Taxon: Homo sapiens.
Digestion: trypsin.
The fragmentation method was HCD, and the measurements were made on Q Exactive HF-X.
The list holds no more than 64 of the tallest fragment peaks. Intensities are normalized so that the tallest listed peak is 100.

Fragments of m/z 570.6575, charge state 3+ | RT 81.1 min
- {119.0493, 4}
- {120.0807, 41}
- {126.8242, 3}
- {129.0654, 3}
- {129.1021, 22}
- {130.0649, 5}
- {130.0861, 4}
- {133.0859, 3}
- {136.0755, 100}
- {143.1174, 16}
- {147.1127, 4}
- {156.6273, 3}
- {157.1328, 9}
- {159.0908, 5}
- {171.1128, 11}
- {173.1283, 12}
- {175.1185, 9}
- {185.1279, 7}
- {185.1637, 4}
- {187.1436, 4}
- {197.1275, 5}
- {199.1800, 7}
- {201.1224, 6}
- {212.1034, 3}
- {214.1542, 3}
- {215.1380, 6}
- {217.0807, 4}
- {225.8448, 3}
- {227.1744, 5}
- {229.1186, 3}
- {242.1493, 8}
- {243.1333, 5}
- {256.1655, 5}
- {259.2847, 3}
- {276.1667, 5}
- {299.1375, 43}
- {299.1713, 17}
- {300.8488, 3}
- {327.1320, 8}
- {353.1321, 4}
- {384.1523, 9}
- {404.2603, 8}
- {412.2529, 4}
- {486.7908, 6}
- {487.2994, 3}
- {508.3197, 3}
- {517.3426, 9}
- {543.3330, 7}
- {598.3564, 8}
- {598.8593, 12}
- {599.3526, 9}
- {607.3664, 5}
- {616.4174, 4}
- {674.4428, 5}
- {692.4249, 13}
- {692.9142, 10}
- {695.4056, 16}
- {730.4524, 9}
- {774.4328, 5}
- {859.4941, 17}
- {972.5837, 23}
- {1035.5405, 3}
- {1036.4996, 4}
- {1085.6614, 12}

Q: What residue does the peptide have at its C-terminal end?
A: Arginine [R].

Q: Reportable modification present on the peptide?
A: No, none to report.

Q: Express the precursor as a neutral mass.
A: It is 1708.951 Da, since (m/z − 1.00728) × 3 gives that value.

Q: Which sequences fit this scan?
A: YYGLQILENVIKTR, 0.99

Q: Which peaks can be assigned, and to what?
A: 136.0755 = immonium Y | 143.1174 = internal-GL-CO | 171.1128 = internal-GL | 175.1185 = y1 | 199.1800 = internal-IL-CO | 214.1542 = internal-LQ-CO | 215.1380 = internal-LE-CO | 227.1744 = internal-IL | 242.1493 = internal-LQ | 243.1333 = internal-LE | 276.1667 = y2 | 299.1375 = a2 | 299.1713 = internal-GLQ | 327.1320 = b2 | 384.1523 = b3 | 404.2603 = y3 | 412.2529 = internal-GLQI | 486.7908 = y8(2+) | 517.3426 = y4 | 543.3330 = y9(2+) | 598.3564 = y10-H2O(2+) | 598.8593 = y10-NH3(2+) | 607.3664 = y10(2+) | 616.4174 = y5 | 692.4249 = y12(2+) | 730.4524 = y6 | 859.4941 = y7 | 972.5837 = y8 | 1085.6614 = y9

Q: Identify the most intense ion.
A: It is immonium Y at m/z 136.0755: the immonium ion of tyrosine.

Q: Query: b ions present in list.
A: b2 and b3.